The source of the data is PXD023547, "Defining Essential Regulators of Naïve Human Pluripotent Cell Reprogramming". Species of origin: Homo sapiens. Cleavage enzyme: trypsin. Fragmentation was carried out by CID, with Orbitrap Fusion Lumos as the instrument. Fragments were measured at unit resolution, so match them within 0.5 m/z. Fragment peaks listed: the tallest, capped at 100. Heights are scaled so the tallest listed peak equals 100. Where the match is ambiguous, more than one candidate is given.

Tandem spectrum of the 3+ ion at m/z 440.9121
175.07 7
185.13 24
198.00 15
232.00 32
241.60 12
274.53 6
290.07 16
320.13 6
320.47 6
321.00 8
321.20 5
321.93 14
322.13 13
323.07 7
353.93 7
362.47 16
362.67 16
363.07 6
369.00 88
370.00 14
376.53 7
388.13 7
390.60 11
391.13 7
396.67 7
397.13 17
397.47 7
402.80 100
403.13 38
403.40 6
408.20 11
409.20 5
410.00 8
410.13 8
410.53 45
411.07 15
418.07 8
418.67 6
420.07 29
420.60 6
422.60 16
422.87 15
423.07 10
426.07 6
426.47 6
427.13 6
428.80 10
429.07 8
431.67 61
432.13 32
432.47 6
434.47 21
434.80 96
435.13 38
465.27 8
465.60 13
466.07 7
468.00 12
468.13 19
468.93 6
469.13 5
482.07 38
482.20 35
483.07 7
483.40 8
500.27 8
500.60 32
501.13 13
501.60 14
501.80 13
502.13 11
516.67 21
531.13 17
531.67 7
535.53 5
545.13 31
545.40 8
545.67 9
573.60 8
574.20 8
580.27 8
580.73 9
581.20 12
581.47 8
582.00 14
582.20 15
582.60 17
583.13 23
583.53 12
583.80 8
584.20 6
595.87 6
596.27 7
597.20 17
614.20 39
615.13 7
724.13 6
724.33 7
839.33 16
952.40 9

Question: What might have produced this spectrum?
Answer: [TMTpro]-YEK[Glutaryl]IHGR, fairly confident, 90%

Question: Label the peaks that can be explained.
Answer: 175.07 y1, 232.00 y2, 369.00 y3, 185.13 y3(2+), 482.07 y4, 241.60 y4(2+), 724.33 y5, 362.67 y5(2+), 427.13 y6(2+), 468.13 b1, 597.20 b2, 839.33 b3, 420.07 b3(2+), 952.40 b4, 545.13 b5(2+), 574.20 b6(2+), 434.80 precursor-H2O(3+), 370.00 y3+i, 468.93 b1+i

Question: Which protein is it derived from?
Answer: SAFB-like transcription modulator (SLTM, Q9NWH9), residues 576 to 582.

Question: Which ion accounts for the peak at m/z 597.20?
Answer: At m/z 597.20: b2, corresponding to the first 2 residues (YE), charge 1+.

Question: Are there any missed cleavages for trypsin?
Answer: No, none.

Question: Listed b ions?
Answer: b1, b2, b3, b4, b5 and b6.